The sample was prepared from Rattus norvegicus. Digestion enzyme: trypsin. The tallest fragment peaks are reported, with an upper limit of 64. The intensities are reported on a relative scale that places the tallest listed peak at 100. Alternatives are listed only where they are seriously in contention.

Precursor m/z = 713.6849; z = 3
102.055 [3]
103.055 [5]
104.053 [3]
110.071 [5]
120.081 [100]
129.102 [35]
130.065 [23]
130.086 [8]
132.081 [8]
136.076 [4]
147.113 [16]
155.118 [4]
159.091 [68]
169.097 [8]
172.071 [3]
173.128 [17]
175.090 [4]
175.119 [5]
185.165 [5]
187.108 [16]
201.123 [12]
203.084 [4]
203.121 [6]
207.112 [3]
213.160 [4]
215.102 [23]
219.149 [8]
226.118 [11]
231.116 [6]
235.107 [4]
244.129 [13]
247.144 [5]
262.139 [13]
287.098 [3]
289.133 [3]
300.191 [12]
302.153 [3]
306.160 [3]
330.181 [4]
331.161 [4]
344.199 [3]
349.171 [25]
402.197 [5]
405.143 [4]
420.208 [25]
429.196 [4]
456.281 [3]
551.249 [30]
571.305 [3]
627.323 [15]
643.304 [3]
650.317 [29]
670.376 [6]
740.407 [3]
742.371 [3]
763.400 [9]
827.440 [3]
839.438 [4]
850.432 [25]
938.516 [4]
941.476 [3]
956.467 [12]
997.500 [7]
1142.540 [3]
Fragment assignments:
- 104.053: imm M
- 120.081: imm F
- 129.102: y1-H2O
- 130.086: y1-NH3
- 147.113: y1
- 159.091: imm W
- 172.071: int NG
- 173.128: int SI-CO
- 175.090: y3++
- 185.165: int IV-CO
- 187.108: a2
- 201.123: int SI
- 203.084: int MA
- 203.121: int VM-CO
- 207.112: int FS-CO
- 213.160: int IV
- 215.102: b2
- 231.116: int VM
- 235.107: int FS
- 244.129: y2-H2O
- 262.139: y2
- 287.098: int NGD
- 300.191: int SIV
- 302.153: int VMA
- 331.161: y3-H2O
- 344.199: int IVM
- 349.171: y3
- 402.197: y4-H2O
- 405.143: int MASD
- 420.208: y4
- 429.196: b4
- 456.281: int VDKL
- 551.249: y5
- 650.317: y6
- 670.376: b6
- 763.400: y7
- 850.432: y8
- 956.467: b9
- 997.500: y9
- 1142.540: b10
Best candidate: VDVDKLNGDWFSIVMASDK - firm
Mods: none
Formula: C95H147N23O31S
Monoisotopic mass: 2138.0354 Da
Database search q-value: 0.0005
Protein match: Alpha-2u globulin (Mup5, Q9JJI2)
Taxon: Rattus norvegicus
Neutral mass: 2138.033 Da
Order not fixed by the main ion series: V1-D2, V3-D4, K5-L6, N7-D9